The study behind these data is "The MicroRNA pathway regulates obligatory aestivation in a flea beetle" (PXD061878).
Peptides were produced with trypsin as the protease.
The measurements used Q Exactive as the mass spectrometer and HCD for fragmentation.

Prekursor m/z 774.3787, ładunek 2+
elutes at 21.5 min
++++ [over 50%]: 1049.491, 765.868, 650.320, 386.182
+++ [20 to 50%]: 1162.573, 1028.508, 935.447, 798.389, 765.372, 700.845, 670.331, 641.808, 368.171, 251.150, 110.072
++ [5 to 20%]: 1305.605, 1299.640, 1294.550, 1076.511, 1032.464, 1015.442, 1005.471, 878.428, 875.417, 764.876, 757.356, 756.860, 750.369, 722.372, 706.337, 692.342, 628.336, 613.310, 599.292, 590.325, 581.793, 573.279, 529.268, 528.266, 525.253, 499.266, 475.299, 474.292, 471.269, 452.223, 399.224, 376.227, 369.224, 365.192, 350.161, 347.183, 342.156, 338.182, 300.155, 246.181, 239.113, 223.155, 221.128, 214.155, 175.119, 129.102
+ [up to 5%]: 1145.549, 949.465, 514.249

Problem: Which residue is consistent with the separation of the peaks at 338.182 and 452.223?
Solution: With a residue mass of 114.043, asparagine (N) matches the gap of 114.041.

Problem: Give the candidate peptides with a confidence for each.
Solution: FTHLNHQAFNYR [high, 99%]

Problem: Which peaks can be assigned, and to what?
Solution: 175.119 is y1 +R, 338.182 is y2 +Y, 452.223 is y3 +N, 599.292 is y4 +F, 670.331 is y5 +A, 798.389 is y6 +Q, 935.447 is y7 +H, 1049.491 is y8 +N, 525.253 is y8^2, 1162.573 is y9 +L, 581.793 is y9^2, 1299.640 is y10 +H, 650.320 is y10^2, 700.845 is y11^2 +T, 386.182 is b3 +FTH, 499.266 is b4 +L, 613.310 is b5 +N, 750.369 is b6 +H, 878.428 is b7 +Q, 949.465 is b8 +A, 1032.464 is y8-NH3, 1145.549 is y9-NH3, 573.279 is y9-NH3^2, 641.808 is y10-NH3^2, 368.171 is b3-H2O, 221.128 is a2, 471.269 is a4, 722.372 is a6, 765.372 is parent-H2O^2, 765.868 is parent-NH3^2, 223.155 is HL-CO internal, 239.113 is TH internal, 251.150 is HL internal, 365.192 is HLN internal, 110.072 is imm(H)